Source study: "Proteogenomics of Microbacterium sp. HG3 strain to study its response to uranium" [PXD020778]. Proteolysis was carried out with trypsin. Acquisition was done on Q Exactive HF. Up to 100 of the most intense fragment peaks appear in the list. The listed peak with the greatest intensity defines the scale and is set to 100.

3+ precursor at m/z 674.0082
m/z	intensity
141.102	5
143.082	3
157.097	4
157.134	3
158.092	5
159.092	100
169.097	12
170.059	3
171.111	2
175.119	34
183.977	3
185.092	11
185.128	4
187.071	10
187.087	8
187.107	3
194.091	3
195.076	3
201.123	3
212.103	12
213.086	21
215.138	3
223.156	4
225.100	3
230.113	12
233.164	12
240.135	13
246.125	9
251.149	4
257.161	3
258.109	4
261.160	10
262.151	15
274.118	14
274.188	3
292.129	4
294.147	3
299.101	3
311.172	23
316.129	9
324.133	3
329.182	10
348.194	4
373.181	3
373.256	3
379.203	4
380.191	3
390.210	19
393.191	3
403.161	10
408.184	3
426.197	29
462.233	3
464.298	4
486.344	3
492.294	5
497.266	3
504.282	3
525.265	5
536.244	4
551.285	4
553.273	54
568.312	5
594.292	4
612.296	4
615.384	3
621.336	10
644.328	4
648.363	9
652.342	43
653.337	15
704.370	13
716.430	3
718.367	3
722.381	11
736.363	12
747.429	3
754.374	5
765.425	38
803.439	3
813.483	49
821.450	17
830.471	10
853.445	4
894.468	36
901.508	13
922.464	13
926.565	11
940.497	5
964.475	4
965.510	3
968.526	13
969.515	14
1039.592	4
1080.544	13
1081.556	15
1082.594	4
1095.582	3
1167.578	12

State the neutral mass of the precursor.
The expression (m/z − 1.00728) × 3 evaluates to 2019.003 Da.

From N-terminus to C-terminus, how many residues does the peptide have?
Length: 18 residues.

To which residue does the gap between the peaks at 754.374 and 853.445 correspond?
Gap 99.071: valine (V), residue mass 99.068.

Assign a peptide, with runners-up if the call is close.
QTVPAAADVSWELVYQSR [confident]

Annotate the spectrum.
{"141.102": "internal PA-CO", "143.082": "internal AA", "158.092": "y1-NH3", "159.092": "W immonium", "169.097": "internal PA", "175.119": "y1", "187.071": "internal AD", "187.107": "internal VS", "201.123": "internal TV", "212.103": "b2-H2O", "213.086": "b2-NH3", "230.113": "b2", "240.135": "internal PAA", "246.125": "internal SW-CO", "258.109": "internal AAD", "262.151": "y2", "274.118": "internal SW", "292.129": "internal YQ", "311.172": "b3-H2O", "316.129": "internal WE", "329.182": "b3", "373.181": "y3-NH3", "390.210": "y3", "403.161": "internal SWE", "426.197": "internal PAAAD", "504.282": "internal LVYQ", "525.265": "internal PAAADV", "536.244": "y4-NH3", "551.285": "b6-NH3", "553.273": "y4", "568.312": "b6", "621.336": "b7-H2O", "652.342": "y5", "736.363": "b8-H2O", "754.374": "b8", "765.425": "y6", "853.445": "b9", "894.468": "y7", "922.464": "b10-H2O", "1080.544": "y8", "1081.556": "y8 M+1", "1167.578": "y9"}

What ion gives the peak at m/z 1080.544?
The peak at m/z 1080.544 is assigned to y8, which represents the last 8 residues (WELVYQSR), charge 1+.

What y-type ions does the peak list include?
y1, y2, y3, y4, y5, y6, y7, y8 and y9.

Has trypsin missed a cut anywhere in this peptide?
It has none.

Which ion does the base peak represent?
m/z 159.092 = W immonium; the immonium ion of tryptophan.